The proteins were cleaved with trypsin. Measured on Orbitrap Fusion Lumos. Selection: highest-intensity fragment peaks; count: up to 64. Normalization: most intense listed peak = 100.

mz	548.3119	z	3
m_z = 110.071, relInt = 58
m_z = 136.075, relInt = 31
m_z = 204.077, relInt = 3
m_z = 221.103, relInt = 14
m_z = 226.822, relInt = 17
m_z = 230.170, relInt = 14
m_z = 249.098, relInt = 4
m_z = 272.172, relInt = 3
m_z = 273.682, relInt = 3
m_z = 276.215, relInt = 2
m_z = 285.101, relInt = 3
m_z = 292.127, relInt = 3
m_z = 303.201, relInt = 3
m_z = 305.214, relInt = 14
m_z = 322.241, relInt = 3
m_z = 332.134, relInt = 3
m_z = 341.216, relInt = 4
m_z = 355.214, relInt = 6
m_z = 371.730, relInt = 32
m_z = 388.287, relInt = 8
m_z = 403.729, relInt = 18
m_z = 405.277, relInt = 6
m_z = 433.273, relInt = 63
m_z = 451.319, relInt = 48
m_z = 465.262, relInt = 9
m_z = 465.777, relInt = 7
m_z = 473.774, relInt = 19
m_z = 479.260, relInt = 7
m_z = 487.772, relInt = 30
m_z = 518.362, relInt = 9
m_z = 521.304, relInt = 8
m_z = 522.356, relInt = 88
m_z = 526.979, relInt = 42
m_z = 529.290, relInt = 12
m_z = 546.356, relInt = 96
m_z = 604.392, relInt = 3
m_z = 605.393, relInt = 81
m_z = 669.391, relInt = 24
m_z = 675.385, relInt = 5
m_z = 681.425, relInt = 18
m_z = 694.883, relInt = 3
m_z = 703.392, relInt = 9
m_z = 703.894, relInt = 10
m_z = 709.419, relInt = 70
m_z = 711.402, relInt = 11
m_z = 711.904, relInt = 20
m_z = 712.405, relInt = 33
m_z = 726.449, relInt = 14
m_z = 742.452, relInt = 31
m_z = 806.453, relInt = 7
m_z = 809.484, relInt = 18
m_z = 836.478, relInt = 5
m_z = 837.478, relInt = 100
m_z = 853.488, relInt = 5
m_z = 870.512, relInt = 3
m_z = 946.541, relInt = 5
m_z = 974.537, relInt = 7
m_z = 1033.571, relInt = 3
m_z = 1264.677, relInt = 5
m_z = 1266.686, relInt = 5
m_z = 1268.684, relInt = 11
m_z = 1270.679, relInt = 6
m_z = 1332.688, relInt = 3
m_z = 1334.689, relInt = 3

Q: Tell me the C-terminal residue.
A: Lysine, symbol K.

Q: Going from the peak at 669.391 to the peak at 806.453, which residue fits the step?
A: Peak-to-peak difference 137.062; matches histidine (H), residue mass 137.059.

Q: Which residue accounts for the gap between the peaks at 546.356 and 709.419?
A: A gap of 163.063 fits tyrosine (Y), residue mass 163.063.

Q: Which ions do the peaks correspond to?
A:
imm H: 110.071
imm Y: 136.075
HM[Oxidation] internal: 285.101
YQ internal: 292.127
tag ion: 305.214
y4-CH4SO++: 371.730
y4++: 403.729
a1: 405.277
b1: 433.273
y1: 451.319
b5-NH3++: 479.260
b5++: 487.772
a2: 518.362
y2: 522.356
p-CH4SO+++: 526.979
b2: 546.356
y3-CH4SO: 605.393
y3: 669.391
a3: 681.425
b3: 709.419
y4-CH4SO: 742.452
y4: 806.453
a4: 809.484
b4: 837.478
y5-CH4SO: 870.512
a5: 946.541
b5: 974.537
y6-CH4SO: 1033.571

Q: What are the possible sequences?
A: [TMTpro]-QLYQHM[Oxidation]AK[TMTpro]
Confidence: 99%

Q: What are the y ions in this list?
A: y1, y2, y3 and y4.